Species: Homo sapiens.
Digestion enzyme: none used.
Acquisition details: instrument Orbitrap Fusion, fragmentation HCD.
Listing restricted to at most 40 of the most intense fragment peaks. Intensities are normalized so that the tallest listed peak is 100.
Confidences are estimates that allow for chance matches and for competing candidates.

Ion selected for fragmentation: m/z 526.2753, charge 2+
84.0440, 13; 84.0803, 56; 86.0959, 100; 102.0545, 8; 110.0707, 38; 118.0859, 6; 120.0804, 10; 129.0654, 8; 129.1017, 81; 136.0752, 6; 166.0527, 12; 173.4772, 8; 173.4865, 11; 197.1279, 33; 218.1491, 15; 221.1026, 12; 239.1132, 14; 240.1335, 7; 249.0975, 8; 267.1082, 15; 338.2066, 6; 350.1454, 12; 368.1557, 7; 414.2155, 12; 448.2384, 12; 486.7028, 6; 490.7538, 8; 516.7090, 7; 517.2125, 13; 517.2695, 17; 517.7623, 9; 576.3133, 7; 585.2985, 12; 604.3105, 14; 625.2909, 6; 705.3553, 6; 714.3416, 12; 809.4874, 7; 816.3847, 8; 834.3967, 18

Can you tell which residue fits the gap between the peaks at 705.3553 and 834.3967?
That is a gap of 129.0414, so it matches glutamate (E) (residue mass 129.0426).

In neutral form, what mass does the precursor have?
Using (m/z − 1.00728) × 2, the mass is 1050.536 Da.

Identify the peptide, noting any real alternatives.
[Gln->pyro-Glu]-QIIEHTEKA [99%]

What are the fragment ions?
84.0440 -> a1+, 84.0803 -> imm K-NH3, 86.0959 -> imm L/I, 102.0545 -> imm E, 110.0707 -> imm H, 197.1279 -> a2+, 218.1491 -> y2+, 221.1026 -> internal HT-H2O, 239.1132 -> internal HT, 249.0975 -> internal EH-H2O, 267.1082 -> internal EH, 338.2066 -> b3+, 350.1454 -> internal EHT-H2O, 368.1557 -> internal EHT, 414.2155 -> y7++, 448.2384 -> y4+, 517.2695 -> p-H2O++, 517.7623 -> p-NH3++, 576.3133 -> a5+, 585.2985 -> y5+, 604.3105 -> b5+, 705.3553 -> b6+, 714.3416 -> y6+, 816.3847 -> b7-H2O+, 834.3967 -> b7+

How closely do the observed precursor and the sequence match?
The calculated m/z equals 526.2746; accordingly, the error equals +1.4 ppm.